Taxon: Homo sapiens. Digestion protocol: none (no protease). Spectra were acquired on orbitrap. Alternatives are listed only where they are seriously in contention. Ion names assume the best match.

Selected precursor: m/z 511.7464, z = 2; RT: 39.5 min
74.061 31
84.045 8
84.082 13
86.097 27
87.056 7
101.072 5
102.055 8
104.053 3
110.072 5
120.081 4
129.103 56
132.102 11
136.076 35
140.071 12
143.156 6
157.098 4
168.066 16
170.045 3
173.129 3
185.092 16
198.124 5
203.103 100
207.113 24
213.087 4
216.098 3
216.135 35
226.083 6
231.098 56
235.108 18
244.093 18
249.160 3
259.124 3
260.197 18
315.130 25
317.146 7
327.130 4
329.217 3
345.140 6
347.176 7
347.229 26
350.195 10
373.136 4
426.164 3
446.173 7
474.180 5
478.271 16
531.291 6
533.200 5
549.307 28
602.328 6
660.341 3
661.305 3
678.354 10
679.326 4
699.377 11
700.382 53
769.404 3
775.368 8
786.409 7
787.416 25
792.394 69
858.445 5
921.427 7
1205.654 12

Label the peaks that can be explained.
y1 +I (132.10) | y2 +K (260.20) | y3 +S (347.23) | y4 +M (478.27) | y5 +A (549.31) | y6 +E (678.35) | y7 +N (792.39) | y8 +E (921.43) | b2 +TE (231.10) | b3 +N (345.14) | b4 +E (474.18) | y3-H2O (329.22) | y5-H2O (531.29) | y6-H2O (660.34) | y7-NH3 (775.37) | b2-H2O (213.09) | b3-H2O (327.13) | a1 (74.06) | a2 (203.10) | a3 (317.15) | SK-H2O internal (198.12) | EN-CO internal (216.10) | SK internal (216.14) | EN-H2O internal (226.08) | EN internal (244.09) | NEA internal (315.13) | MSK internal (347.18) | ENE internal (373.14) | NEAM internal (446.17) | imm. E-H2O (84.05) | imm. K-NH3 (84.08) | imm. L/I (86.10) | imm. N (87.06) | imm. E (102.06) | imm. M (104.05)

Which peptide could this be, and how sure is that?
TENEAMSKI - 0.99

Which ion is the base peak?
Peak at m/z 203.103, assigned a2: the first 2 residues (TE), charge 1+, minus CO.

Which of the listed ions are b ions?
b2, b3 and b4.

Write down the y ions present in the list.
y1, y2, y3, y4, y5, y6, y7 and y8.